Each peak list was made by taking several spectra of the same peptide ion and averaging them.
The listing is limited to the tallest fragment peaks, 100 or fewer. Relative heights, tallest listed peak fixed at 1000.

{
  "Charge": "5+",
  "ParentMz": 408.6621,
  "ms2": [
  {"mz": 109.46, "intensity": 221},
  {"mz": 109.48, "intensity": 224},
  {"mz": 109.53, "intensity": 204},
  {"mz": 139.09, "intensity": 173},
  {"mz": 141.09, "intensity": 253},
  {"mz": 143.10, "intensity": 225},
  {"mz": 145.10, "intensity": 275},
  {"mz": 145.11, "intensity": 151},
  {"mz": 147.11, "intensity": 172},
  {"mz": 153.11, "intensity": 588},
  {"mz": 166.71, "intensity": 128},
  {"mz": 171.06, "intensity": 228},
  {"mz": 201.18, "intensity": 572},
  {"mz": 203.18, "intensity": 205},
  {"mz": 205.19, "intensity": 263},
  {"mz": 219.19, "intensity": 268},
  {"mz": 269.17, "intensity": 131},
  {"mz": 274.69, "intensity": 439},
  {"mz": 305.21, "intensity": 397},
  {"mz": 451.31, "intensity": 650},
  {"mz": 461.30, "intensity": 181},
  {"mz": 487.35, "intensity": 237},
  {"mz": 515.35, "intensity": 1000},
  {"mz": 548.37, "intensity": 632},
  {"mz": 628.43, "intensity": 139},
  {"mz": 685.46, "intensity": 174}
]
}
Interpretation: (+304.21)-PLLGC(+57.02)TIK(+304.21)PK(+304.21)
Probability: 99%
Runners-up: none
Calculated mass: 2038.2741 Da
Intensity explained: 45%
Bond coverage: 5 of 9
From protein: Ribulose bisphosphate carboxylase large chain (rbcL, O03042)
Order not shown by the fragments: P1-L2, C5-K8
Peak identities: {"451.31": "y1+ +K(+304.21)", "548.37": "y2+ +P", "274.69": "y2++", "515.35": "b2+ +(+304.21)-PL", "628.43": "b3+ +L", "685.46": "b4+ +G", "487.35": "a2+", "305.21": "intact tag"}

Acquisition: Origin (species): Arabidopsis thaliana. Frag. method: HCD.